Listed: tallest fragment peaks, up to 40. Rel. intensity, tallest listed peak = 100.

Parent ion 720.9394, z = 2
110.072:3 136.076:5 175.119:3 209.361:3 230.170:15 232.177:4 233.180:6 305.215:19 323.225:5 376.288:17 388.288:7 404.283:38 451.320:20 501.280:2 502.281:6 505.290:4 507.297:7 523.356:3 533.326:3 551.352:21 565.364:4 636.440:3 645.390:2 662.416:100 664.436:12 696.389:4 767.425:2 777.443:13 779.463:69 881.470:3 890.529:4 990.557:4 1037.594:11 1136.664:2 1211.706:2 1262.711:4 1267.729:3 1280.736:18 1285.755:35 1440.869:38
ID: [TMTpro]-VFLDPNK[TMTpro], 0.99
Formula: C55[13C]14H111N11[15N]4O17; Organism: Python bivittatus; Observed mass: 1439.864 Da; Order not shown by the fragments: none
Annotation: 451.320 (y1); 565.364 (y2); 662.416 (y3); 777.443 (y4); 890.529 (y5); 1037.594 (y6); 404.283 (b1); 551.352 (b2); 664.436 (b3); 779.463 (b4); 990.557 (b6); 645.390 (y3-NH3); 376.288 (a1); 523.356 (a2); 636.440 (a3); 1440.869 (precursor); 305.215 (tag ion)

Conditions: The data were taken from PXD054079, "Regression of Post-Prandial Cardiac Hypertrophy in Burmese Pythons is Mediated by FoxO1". Species of origin: Python bivittatus. Recorded for this sample: material: heart ventricle tissue; mixed: pooled feeding timepoints (TMT multiplex). Digestion enzyme: trypsin. Instrument for these spectra: Q Exactive HF-X. Fragments with a clear isotope pattern were recalculated as singly charged ions.